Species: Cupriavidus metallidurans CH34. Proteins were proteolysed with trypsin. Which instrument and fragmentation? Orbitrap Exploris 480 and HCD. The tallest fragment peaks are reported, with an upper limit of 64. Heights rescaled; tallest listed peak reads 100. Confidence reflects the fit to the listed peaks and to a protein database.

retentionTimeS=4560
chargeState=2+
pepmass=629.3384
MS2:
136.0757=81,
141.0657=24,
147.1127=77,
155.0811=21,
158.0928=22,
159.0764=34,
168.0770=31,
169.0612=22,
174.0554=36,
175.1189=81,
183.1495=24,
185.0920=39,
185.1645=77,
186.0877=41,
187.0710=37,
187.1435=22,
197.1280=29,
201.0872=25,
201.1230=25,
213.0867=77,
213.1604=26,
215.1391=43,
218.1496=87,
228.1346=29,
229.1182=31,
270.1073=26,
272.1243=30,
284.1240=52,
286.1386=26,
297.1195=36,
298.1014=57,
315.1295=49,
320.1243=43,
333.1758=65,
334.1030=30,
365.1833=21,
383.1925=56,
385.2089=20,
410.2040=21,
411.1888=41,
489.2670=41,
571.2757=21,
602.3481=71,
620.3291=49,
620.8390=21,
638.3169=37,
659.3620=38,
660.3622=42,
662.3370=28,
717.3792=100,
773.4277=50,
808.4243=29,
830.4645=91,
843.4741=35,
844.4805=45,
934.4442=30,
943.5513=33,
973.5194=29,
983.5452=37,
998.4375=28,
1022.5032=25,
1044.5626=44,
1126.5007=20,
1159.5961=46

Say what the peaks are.
y1 = 147.1127, a2 = 158.0928, internal GE-CO = 159.0764, b2-H2O = 168.0770, b2-NH3 = 169.0612, b2 = 186.0877, internal GE = 187.0710, y2-NH3 = 201.1230, y2 = 218.1496, internal ID = 229.1182, internal GVD = 272.1243, internal DLG = 286.1386, b3-H2O = 297.1195, b3-NH3 = 298.1014, b3 = 315.1295, y3 = 333.1758, internal DLGV = 385.2089, b4-H2O = 410.2040, b4-NH3 = 411.1888, y5 = 489.2670, y6 = 602.3481, precursor-H2O++ = 620.3291, b6-H2O = 638.3169, y7 = 717.3792, b8-H2O = 808.4243, y8 = 830.4645, y9 = 943.5513, b10-H2O = 1022.5032

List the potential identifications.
{"QGEIIDLGVDAK": "firm"}